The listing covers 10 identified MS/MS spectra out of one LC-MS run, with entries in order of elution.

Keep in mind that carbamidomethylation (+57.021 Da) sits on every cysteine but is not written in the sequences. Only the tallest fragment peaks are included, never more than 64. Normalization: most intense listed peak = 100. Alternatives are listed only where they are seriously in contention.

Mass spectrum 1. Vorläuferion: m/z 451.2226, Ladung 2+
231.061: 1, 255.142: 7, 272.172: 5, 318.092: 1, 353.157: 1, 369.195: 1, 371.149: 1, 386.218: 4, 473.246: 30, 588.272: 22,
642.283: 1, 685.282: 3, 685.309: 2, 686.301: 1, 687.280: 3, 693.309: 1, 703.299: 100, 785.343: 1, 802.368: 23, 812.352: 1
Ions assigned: 272.172 = y2; 386.218 = y3; 473.246 = y4; 588.272 = y5; 703.299 = y6; 802.368 = y7; 255.142 = y2-NH3; 785.343 = y7-NH3; 231.061 = DD internal; 318.092 = DDS internal
Possible peptides:
1) VVDDSNPR 0.99
Mods: none; Theoretical neutral mass: 900.4301 Da; From protein: TonB-dependent receptor (CCNA_00338, A0A0H3C5N1); Species: Caulobacter vibrioides

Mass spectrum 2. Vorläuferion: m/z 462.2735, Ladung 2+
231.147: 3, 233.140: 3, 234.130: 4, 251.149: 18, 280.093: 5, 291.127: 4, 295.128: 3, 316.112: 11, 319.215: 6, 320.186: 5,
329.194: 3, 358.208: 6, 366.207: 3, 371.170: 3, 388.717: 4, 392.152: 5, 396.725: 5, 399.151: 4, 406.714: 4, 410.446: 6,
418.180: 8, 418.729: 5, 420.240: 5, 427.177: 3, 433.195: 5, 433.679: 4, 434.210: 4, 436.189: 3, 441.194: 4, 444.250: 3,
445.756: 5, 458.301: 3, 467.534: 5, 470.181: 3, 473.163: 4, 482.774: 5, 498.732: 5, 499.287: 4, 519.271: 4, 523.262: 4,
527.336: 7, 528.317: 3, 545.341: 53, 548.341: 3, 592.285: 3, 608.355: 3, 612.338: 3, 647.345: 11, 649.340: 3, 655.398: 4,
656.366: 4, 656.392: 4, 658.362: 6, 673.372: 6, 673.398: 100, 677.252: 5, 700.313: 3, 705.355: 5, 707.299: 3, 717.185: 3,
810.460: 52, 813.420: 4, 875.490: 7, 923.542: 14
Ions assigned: 458.301 = y4; 545.341 = y5; 673.398 = y6; 810.460 = y7; 251.149 = b2; 523.262 = b5; 527.336 = y5-H2O; 528.317 = y5-NH3; 655.398 = y6-H2O; 656.366 = y6-NH3; 396.725 = y7-H2O²⁺; 233.140 = b2-H2O; 366.207 = b7-H2O²⁺; 923.542 = precursor
Possible peptides:
1) LHQSGLLR 0.99
Mods: none; Theoretical neutral mass: 922.5348 Da; From protein: SapC family protein (CCNA_01052, A0A0H3C718); Species: Caulobacter vibrioides

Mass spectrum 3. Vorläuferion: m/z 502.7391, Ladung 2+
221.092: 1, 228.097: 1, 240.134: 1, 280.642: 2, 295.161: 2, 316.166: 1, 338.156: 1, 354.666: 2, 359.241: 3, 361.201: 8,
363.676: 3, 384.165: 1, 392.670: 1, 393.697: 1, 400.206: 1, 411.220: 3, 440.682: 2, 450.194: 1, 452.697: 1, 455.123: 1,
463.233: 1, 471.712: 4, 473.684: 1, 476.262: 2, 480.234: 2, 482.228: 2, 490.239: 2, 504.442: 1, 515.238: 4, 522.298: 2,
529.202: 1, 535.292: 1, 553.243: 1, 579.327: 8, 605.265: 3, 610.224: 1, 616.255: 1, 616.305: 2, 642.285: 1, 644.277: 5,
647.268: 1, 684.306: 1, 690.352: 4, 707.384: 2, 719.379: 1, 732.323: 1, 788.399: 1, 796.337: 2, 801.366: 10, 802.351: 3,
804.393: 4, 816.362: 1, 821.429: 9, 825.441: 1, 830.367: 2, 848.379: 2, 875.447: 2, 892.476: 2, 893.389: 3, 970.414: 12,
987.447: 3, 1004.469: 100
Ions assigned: 361.201 = y2; 490.239 = y3; 605.265 = y4; 400.206 = b3; 515.238 = b4; 644.277 = b5; 830.367 = b6; 801.366 = y6-NH3; 1004.469 = precursor
Possible peptides:
1) WGRDEWR 0.90
Mods: none; Theoretical neutral mass: 1003.4624 Da; From protein: Conserved transmembrane protein (CCNA_02679, A0A0H3CCQ7); Species: Caulobacter vibrioides

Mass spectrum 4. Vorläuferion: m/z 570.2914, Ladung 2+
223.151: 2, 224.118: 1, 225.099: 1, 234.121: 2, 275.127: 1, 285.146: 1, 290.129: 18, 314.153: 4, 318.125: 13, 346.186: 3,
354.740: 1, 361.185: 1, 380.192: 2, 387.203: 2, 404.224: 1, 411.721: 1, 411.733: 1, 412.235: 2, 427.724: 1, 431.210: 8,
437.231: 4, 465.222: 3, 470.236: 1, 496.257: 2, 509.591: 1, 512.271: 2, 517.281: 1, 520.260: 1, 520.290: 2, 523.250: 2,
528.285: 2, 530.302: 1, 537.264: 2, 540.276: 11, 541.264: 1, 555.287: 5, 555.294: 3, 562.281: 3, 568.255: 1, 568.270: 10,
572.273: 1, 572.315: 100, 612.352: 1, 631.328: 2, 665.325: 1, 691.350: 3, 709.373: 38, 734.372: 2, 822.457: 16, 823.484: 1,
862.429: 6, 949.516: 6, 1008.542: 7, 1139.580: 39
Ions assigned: 404.224 = y3; 572.315 = y5; 709.373 = y6; 822.457 = y7; 411.733 = y7²⁺; 1008.542 = y8; 318.125 = b2; 431.210 = b3; 568.270 = b4; 665.325 = b5; 387.203 = y3-NH3; 555.287 = y5-NH3; 346.186 = y6-H2O²⁺; 496.257 = y8-NH3²⁺; 290.129 = a2; 540.276 = a4; 1139.580 = precursor; 437.231 = WLH internal
Possible peptides:
1) MWLHPATQR 0.99
Mods: none; Theoretical neutral mass: 1138.5706 Da; From protein: Coenzyme A biosynthesis bifunctional protein CoaBC (coaBC, A0A0H3CEG5); Species: Caulobacter vibrioides

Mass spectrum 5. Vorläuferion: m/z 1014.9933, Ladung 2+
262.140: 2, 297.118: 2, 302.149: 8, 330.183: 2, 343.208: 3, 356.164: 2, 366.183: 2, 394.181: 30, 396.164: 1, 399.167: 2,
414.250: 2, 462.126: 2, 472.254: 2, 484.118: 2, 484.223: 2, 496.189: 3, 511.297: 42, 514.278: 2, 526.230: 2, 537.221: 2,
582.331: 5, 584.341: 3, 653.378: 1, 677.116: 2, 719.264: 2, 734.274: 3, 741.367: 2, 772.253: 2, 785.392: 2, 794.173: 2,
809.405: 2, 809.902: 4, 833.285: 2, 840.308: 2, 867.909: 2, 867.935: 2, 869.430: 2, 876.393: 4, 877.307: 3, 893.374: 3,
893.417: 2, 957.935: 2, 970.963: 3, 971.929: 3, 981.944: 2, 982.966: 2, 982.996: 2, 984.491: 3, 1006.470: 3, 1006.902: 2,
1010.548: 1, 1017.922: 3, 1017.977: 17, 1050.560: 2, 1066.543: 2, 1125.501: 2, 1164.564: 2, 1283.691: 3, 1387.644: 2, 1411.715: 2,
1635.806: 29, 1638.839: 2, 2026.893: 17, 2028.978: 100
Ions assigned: 343.208 = y3; 414.250 = y4; 511.297 = y5; 582.331 = y6; 653.378 = y7; 1066.543 = y11; 1635.806 = y16; 867.935 = y17²⁺; 394.181 = b3; 876.393 = b7; 809.405 = y16-H2O²⁺; 809.902 = y16-NH3²⁺; 330.183 = b3-CH4SO; 366.183 = a3; 982.996 = precursor-CH4SO²⁺; 1006.470 = precursor-NH3²⁺; 2028.978 = precursor; 472.254 = FVPQ internal
Possible peptides:
1) M[Oxidation]FVPQEQSGLNEAAPAAPR 0.99
Mods: oxidation on M1; Theoretical neutral mass: 2027.9735 Da; From protein: WecG/TagA-family glycosyltransferase HfsJ (hfsJ, A0A0H3C3R6); Species: Caulobacter vibrioides

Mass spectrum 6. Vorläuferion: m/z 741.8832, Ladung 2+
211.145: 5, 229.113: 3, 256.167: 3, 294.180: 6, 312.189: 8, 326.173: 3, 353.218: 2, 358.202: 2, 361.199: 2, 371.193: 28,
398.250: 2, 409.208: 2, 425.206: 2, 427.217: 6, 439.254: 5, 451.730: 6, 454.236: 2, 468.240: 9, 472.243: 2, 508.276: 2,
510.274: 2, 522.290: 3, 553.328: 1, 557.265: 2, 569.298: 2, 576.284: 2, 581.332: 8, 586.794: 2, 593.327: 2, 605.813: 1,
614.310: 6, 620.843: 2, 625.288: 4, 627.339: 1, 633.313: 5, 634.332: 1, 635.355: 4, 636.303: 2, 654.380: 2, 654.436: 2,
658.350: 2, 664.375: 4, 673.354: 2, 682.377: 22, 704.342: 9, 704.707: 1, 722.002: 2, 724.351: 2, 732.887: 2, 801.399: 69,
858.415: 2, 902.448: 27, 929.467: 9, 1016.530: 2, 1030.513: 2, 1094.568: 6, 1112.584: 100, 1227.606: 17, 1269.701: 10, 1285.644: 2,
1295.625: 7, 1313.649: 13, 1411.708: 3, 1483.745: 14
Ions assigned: 361.199 = y2; 576.284 = y5; 633.313 = y6; 704.342 = y7; 801.399 = y8; 902.448 = y9; 451.730 = y9²⁺; 508.276 = y10²⁺; 1112.584 = y11; 1227.606 = y12; 614.310 = y12²⁺; 1411.708 = y14; 256.167 = b3; 371.193 = b4; 468.240 = b5; 581.332 = b6; 682.377 = b7; 1094.568 = y11-H2O; 664.375 = b7-H2O; 654.380 = a7; 732.887 = precursor-H2O²⁺; 211.145 = PI internal; 294.180 = PIT-H2O internal; 312.189 = PIT internal; 326.173 = LDP internal; 427.217 = DPIT internal; 439.254 = LDPI internal
Possible peptides:
1) AALDPITPAGGGTWR 0.90
Mods: none; Theoretical neutral mass: 1481.7627 Da; From protein: Homoserine O-acetyltransferase (metXA, B8GZZ0); Species: Caulobacter vibrioides

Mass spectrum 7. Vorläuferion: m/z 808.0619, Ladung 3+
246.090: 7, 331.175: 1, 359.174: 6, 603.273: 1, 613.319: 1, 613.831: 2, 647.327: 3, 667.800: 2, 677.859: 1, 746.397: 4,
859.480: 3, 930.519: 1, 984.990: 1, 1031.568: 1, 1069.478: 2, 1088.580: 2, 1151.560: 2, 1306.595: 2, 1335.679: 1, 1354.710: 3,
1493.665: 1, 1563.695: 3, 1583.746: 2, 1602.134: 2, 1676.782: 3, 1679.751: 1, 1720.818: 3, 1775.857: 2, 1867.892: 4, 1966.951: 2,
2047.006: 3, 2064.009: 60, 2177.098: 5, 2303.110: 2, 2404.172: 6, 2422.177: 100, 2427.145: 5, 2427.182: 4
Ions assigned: 647.327 = y6; 746.397 = y7; 859.480 = y8; 930.519 = y9; 1031.568 = y10; 1088.580 = y11; 613.319 = y12²⁺; 1583.746 = y15; 1720.818 = y16; 1867.892 = y17; 1966.951 = y18; 2064.009 = y19; 2177.098 = y20; 246.090 = b2; 359.174 = b3; 1069.478 = b9; 667.800 = b11²⁺; 1563.695 = b14; 1676.782 = b15; 1775.857 = b16; 1335.679 = y13-H2O; 331.175 = a3; 2422.177 = precursor
Possible peptides:
1) MNIPVFHDDQHGTAIVCAAAVR 0.99
Mods: only the fixed ones; Theoretical neutral mass: 2421.1682 Da; From protein: NADP-dependent malic enzyme (CCNA_02704, A0A0H3CCV7); Species: Caulobacter vibrioides

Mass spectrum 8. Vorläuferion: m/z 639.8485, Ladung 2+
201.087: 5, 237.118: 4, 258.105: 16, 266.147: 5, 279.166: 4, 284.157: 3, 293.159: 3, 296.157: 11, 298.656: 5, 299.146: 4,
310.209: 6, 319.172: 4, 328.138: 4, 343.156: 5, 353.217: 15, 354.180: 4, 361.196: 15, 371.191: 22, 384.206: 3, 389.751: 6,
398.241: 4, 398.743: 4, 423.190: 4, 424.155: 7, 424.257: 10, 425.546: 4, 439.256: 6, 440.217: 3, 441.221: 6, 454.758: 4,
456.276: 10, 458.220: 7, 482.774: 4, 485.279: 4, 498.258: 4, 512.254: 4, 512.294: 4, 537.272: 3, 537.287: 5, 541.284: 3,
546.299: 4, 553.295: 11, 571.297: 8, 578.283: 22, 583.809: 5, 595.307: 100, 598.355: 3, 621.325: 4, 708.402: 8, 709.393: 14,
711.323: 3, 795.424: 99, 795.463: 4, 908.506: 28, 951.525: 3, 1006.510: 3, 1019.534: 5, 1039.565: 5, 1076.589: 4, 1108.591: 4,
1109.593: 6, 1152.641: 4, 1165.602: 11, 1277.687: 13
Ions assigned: 361.196 = y2; 498.258 = y3; 595.307 = y4; 708.402 = y5; 795.424 = y6; 908.506 = y7; 454.758 = y7²⁺; 1108.591 = y9; 1165.602 = y10; 371.191 = b4; 578.283 = y4-NH3; 1019.534 = y8-H2O; 553.295 = b6-H2O; 201.087 = AE internal; 258.105 = GAE internal
Possible peptides:
1) LGAEISLPHWR 0.99
Mods: none; Theoretical neutral mass: 1277.6881 Da; From protein: Translocation and assembly module subunit TamA (CCNA_01675, A0A0H3C7Z3); Species: Caulobacter vibrioides

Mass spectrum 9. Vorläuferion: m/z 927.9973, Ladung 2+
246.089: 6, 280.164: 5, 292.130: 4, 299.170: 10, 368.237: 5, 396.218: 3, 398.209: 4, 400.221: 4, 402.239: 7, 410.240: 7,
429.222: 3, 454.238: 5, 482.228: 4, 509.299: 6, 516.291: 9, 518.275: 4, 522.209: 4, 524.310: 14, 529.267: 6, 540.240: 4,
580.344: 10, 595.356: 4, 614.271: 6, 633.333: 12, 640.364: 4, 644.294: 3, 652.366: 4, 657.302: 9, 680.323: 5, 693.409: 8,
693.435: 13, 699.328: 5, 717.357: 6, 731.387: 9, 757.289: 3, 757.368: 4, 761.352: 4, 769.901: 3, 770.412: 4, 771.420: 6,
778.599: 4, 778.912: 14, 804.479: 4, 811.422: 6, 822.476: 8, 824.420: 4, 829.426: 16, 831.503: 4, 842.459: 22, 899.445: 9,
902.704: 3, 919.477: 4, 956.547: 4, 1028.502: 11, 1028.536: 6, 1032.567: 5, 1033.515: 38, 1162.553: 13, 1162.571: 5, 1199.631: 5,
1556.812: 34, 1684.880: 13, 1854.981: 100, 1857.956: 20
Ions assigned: 633.333 = y5; 1033.515 = y9; 1162.553 = y10; 1556.812 = y14; 778.912 = y14²⁺; 1684.880 = y16; 299.170 = b4; 396.218 = b5; 509.299 = b6; 580.344 = b7; 693.435 = b8; 822.476 = b9; 518.275 = y4-H2O; 769.901 = y14-H2O²⁺; 770.412 = y14-NH3²⁺; 1032.567 = b11-H2O; 919.477 = precursor-NH3²⁺; 1854.981 = precursor; 524.310 = PLAIE internal
Possible peptides:
1) AVGAPLAIEPMTAPVFDR 0.90
Mods: none; Theoretical neutral mass: 1853.9710 Da; From protein: Type II secretion system protein E (pulE, A0A0H3C4M2); Species: Caulobacter vibrioides

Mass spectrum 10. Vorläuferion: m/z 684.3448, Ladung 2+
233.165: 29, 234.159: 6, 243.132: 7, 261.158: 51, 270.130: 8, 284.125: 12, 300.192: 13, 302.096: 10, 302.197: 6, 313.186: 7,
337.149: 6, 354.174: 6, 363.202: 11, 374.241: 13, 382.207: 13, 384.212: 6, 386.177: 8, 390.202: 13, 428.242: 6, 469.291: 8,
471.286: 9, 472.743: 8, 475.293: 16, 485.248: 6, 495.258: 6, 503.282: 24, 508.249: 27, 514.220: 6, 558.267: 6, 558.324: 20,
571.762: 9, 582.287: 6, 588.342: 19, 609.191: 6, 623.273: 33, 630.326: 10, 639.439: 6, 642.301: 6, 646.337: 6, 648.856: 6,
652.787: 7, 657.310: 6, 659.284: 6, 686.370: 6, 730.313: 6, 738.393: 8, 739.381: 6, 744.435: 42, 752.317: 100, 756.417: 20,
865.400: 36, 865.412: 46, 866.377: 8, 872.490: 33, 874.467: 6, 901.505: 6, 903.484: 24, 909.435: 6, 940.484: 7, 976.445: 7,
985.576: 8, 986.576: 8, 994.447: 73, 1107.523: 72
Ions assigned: 508.249 = y4; 623.273 = y5; 752.317 = y6; 865.400 = y7; 994.447 = y8; 1107.523 = y9; 261.158 = b2; 374.241 = b3; 503.282 = b4; 233.165 = a2; 243.132 = LE internal
Possible peptides:
1) FLLEIEDFEGR 0.99
Mods: none; Theoretical neutral mass: 1366.6769 Da; From protein: histidine kinase (CCNA_02637, A0A0H3CB45); Species: Caulobacter vibrioides

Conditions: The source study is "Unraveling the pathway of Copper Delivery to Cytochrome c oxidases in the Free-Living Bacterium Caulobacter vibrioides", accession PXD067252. Organism: Caulobacter vibrioides NA1000. Sample details: strain: NA1000; material: whole cells. Enzymatic digestion was performed using trypsin. Data were collected on timsTOF Pro.